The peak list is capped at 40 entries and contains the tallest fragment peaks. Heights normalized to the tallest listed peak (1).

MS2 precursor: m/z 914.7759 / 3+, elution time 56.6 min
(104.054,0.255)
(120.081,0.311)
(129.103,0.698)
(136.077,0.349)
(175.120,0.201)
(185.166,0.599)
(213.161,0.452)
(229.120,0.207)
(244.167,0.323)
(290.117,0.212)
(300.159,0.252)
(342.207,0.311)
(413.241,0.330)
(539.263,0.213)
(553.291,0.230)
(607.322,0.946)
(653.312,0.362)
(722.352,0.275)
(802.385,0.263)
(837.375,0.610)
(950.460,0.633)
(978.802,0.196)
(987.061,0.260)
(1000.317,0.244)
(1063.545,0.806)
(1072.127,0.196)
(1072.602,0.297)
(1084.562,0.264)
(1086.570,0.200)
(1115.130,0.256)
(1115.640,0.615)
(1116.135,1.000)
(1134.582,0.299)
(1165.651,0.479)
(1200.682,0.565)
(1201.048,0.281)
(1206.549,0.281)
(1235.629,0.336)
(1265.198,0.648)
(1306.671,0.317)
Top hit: AAM(ox)MTVDELVEVMATAIIDDPAYTR
Confidence: 80%
Also possible: AAMM(ox)TVDELVEVMATAIIDDPAYTR (prob. 10%)
Neutral mass: 2741.306 Da
Peaks accounted for (best match):
- 104.054: immonium M
- 136.077: immonium Y
- 175.120: y1
- 290.117: b3
- 413.241: int(AIID)
- 607.322: y5
- 722.352: y6
- 837.375: y7
- 950.460: y8
- 1063.545: y9
- 1134.582: y10
- 1206.549: b11
- 1235.629: y11
- 1306.671: y12

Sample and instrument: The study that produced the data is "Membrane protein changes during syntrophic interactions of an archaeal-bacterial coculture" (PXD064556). Species in the dataset: Nitratidesulfovibrio vulgaris str. Hildenborough and Methanococcus maripaludis S2. Sample details: material: whole cells; medium: CCMA medium, anaerobic, 37 °C; time: stationary phase. Proteolysis: trypsin. Mass spectrometer: Orbitrap Exploris 480. Fragmentation method: HCD.